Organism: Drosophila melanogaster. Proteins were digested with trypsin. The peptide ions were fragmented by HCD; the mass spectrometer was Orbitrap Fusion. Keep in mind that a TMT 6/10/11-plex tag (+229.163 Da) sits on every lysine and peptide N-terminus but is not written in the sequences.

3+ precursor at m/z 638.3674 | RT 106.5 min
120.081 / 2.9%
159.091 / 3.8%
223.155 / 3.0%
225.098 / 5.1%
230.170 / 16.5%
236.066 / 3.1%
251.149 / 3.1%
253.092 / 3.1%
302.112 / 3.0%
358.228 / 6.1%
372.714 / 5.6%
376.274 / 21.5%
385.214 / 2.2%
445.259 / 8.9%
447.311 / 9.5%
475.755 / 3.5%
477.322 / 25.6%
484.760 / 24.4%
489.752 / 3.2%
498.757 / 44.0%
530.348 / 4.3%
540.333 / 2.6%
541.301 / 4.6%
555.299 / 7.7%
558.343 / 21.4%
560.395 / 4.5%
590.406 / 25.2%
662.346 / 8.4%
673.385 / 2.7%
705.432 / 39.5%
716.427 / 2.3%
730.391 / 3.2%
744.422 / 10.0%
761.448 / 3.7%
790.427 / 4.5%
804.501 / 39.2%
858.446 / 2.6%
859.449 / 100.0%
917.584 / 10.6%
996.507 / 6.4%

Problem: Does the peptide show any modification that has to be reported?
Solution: Modifications to report: none.

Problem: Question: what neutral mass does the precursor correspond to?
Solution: It is 1912.080 Da, since (m/z − 1.00728) × 3 gives that value.

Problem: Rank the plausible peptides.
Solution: QSIWDHLVDITK, very strong

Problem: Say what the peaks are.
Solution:
159.091	imm. W
223.155	internal-HL-CO
225.098	internal-DH-CO
230.170	tag ion
251.149	internal-HL
253.092	internal-DH
302.112	internal-WD
358.228	b1
376.274	y1
445.259	b2
477.322	y2
489.752	b6-H2O^2
498.757	b6^2
530.348	a3
540.333	b3-H2O
555.299	b7^2
558.343	b3
590.406	y3
662.346	b9^2
705.432	y4
716.427	a4
744.422	b4
804.501	y5
859.449	b5
917.584	y6
996.507	b6

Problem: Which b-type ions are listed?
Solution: b1, b2, b3, b4, b5, b6, b7 and b9.

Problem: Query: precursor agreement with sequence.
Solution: Since the calculated m/z is 638.3681, the error works out to -1.1 ppm.

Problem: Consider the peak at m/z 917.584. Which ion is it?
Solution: m/z 917.584 = y6; the last 6 residues (LVDITK), charge 1+.

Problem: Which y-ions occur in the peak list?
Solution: y1, y2, y3, y4, y5 and y6.